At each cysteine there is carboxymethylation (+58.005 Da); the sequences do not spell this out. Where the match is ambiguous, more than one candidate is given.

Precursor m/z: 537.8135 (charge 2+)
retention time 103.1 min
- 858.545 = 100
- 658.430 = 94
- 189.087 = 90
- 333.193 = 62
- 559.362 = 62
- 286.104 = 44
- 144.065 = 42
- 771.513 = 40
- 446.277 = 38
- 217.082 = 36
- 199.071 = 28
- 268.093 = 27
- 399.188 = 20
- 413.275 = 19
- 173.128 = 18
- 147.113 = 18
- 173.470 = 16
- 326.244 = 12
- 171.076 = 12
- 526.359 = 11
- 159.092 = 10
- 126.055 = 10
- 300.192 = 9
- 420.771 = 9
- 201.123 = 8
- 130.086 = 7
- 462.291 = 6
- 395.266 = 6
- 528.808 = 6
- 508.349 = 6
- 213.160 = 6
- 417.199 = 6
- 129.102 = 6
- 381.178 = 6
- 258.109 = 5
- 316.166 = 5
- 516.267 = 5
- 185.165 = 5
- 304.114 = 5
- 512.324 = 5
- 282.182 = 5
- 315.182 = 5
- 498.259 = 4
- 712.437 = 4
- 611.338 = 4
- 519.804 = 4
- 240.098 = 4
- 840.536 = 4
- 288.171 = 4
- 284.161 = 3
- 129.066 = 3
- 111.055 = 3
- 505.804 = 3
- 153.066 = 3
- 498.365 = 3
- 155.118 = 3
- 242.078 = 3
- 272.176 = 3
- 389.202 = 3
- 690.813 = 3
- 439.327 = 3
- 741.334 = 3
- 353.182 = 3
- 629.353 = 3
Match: DTSLVLLWK
Probability correct: 99%
Modified residues: none | Monoisotopic mass: 1073.6121 Da | Precursor mass error: +0.3 ppm | Matched intensity: 80% | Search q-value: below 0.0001 | Observed mass: 1073.612 Da
Peak annotations: [(129.102, "y1-H2O"), (130.086, "y1-NH3"), (147.113, "y1"), (159.092, "imm. W"), (173.128, "int SL-CO"), (185.165, "int LV-CO"), (189.087, "a2"), (199.071, "b2-H2O"), (201.123, "int SL"), (213.160, "int LV"), (217.082, "b2"), (282.182, "int SLV-H2O"), (286.104, "b3-H2O"), (300.192, "int SLV"), (304.114, "b3"), (315.182, "y2-H2O"), (316.166, "y2-NH3"), (326.244, "int LVL"), (333.193, "y2"), (389.202, "a4"), (399.188, "b4-H2O"), (413.275, "int SLVL"), (417.199, "b4"), (420.771, "y7-H2O++"), (439.327, "int LVLL"), (446.277, "y3"), (498.259, "b5-H2O"), (512.324, "int VLLW"), (516.267, "b5"), (528.808, "parent-H2O++"), (559.362, "y4"), (611.338, "b6-H2O"), (629.353, "b6"), (658.430, "y5"), (771.513, "y6"), (840.536, "y7-H2O"), (858.545, "y7")]

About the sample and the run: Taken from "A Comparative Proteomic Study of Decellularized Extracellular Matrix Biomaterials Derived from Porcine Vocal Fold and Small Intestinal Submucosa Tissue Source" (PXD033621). This sample is of Sus scrofa origin. Sample conditions: material: vocal fold; treatment: decellularized. Proteins were digested with trypsin. The instrument used was Orbitrap Fusion.